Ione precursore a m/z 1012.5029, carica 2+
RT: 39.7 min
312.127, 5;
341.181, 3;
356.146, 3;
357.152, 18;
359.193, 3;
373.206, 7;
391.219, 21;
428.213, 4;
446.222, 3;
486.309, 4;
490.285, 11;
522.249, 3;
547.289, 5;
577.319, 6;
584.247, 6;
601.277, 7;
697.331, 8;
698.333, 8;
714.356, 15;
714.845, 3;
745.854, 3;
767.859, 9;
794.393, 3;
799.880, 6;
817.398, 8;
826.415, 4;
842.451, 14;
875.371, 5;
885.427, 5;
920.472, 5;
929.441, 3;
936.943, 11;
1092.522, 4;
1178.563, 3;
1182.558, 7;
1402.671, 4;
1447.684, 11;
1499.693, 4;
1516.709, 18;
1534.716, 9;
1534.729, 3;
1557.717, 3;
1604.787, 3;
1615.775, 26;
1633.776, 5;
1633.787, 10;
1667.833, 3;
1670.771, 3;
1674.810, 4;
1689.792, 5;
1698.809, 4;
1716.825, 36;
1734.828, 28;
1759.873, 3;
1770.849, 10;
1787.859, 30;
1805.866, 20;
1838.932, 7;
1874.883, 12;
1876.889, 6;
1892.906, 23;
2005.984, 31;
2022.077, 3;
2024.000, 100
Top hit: NAGNPFLKPEESYSVTASL
Assignment confidence: 0.99
Monoisotopic mass: 2022.9898 Da
Matched intensity: 73%
Backbone bonds with an ion: 11 of 18
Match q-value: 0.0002
Protein match: TonB-dependent outer membrane receptor ChvT (chvT, A0A0H3CCA6)
Residues: 820-838
Stretches of unproven order: N1-A2, G3-N4, P5-F6, P9-Y13
Peak identities:
m/z 356.146: int(PEE)
m/z 357.152: b4
m/z 359.193: int(SVTA)
m/z 373.206: y4-H2O
m/z 391.219: y4
m/z 486.309: int(PFLK)
m/z 490.285: y5
m/z 577.319: y6
m/z 584.247: b6-NH3
m/z 601.277: b6
m/z 697.331: b7-NH3
m/z 714.356: b7
m/z 767.859: b14²⁺
m/z 817.398: b15²⁺
m/z 842.451: b8
m/z 1182.558: y11
m/z 1447.684: b13
m/z 1516.709: b14-H2O
m/z 1534.716: b14
m/z 1615.775: b15-H2O
m/z 1633.787: b15
m/z 1667.833: y15
m/z 1716.825: b16-H2O
m/z 1734.828: b16
m/z 1787.859: b17-H2O
m/z 1805.866: b17
m/z 1838.932: y17
m/z 1874.883: b18-H2O
m/z 1892.906: b18
m/z 2024.000: p

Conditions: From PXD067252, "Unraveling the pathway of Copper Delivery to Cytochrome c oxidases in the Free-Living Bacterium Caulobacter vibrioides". Biological source: Caulobacter vibrioides NA1000. Experimental condition: strain: NA1000; material: whole cells. Digestion of the proteins employed trypsin. The instrument used was timsTOF Pro.